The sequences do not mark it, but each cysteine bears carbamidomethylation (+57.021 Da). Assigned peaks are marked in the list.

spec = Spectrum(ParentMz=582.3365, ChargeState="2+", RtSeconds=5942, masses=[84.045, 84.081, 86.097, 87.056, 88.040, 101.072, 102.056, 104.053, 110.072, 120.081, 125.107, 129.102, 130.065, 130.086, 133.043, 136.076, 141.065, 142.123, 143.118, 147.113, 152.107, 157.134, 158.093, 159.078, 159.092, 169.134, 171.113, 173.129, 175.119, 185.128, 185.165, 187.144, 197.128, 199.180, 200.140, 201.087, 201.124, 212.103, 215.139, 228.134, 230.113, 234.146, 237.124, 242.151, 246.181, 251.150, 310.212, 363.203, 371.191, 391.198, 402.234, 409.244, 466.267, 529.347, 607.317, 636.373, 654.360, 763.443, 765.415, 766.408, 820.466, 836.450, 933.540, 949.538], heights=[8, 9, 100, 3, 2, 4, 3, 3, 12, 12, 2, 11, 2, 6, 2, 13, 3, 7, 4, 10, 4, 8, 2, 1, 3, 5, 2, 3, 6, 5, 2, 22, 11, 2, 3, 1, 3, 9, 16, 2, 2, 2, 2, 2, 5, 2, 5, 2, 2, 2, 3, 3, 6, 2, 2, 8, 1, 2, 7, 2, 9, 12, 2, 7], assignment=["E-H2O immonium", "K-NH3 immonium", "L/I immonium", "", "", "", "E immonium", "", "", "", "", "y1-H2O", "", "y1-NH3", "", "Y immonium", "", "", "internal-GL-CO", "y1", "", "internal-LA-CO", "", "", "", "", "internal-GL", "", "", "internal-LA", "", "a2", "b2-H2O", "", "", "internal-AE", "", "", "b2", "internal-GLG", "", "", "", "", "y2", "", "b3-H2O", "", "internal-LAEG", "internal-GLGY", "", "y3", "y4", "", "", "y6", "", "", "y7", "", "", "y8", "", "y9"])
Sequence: LTLAEGLGYVK
P(correct): 99%
Other possibilities: none close
Mods: none | Molecular formula: C54H90N12O16 | Calculated mass: 1162.6598 Da | Bond coverage: 8 of 10 | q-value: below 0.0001 | Neutral mass: 1162.658 Da | Residues whose order the peaks leave open: L1-T2, G6-L7

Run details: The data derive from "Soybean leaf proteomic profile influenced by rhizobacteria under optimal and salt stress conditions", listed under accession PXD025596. Sample: Glycine max. Sample conditions: material: leaf; setting: growth chamber, vermiculite; time: 28 days after planting. The enzyme used for digestion was trypsin. MS used: Q Exactive HF.